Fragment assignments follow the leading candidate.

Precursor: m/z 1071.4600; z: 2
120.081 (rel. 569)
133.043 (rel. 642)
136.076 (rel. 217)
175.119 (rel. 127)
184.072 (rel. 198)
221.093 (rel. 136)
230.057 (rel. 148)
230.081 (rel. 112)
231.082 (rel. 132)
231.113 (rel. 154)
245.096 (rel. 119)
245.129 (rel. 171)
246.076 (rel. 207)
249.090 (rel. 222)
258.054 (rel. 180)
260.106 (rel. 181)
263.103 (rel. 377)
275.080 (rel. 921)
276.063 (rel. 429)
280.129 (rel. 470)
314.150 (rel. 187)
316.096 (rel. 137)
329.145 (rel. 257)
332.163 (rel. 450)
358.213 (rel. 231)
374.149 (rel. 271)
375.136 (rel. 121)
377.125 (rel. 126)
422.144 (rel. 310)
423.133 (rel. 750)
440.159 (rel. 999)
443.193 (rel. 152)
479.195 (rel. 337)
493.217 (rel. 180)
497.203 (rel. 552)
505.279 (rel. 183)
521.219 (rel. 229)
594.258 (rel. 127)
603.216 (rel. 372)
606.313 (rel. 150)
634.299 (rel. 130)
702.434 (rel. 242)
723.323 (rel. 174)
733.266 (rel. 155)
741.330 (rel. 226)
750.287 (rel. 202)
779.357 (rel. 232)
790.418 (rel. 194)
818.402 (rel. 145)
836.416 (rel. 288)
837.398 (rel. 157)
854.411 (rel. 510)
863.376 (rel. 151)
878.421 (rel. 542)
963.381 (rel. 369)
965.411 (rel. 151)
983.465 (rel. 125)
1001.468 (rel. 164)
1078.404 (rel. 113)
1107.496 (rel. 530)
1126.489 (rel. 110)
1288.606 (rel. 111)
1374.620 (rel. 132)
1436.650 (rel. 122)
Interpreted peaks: {"y2": 280.129, "y3": 440.159, "b4": 497.203, "b5": 594.258, "b6": 741.330, "b7": 854.411, "b11": 1374.620, "y2-17": 263.103, "y3-17": 423.133, "y4-18": 521.219, "y6-18": 750.287, "b2-18": 231.113, "b3-18": 332.163, "b4-18": 479.195, "b6-18": 723.323, "b7-64": 790.418, "b8-18": 983.465, "M[Oxidation]P internal": 245.096, "PF internal": 245.129, "TM[Oxidation] internal": 249.090, "VC[Carbamidomethyl] internal": 260.106, "C[Carbamidomethyl]N internal": 275.080, "VND internal": 329.145, "PFL internal": 358.213, "C[Carbamidomethyl]NV internal": 374.149, "DVC[Carbamidomethyl] internal": 375.136, "PFLF internal": 505.279, "PFLFC[Carbamidomethyl]N internal": 779.357, "F immonium": 120.081, "C(cam) immonium": 133.043}
Likeliest peptide: FTTM[Oxidation]PFLFC[Carbamidomethyl]NVNDVC[Carbamidomethyl]NF, very high
PTMs: oxidation on M4, carbamidomethylation on C9 and carbamidomethylation on C15 | Cleavages seen: 7 of 16 | Taxon: Homo sapiens | Termini: one end was not made by the enzyme | Stretches of unproven order: F1-M4, F8-V11, N12-V14, N16-F17

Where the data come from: Biological source: Homo sapiens. Recorded for this sample: material: laser-microdissected glomeruli (FFPE kidney biopsy). enzyme=trypsin.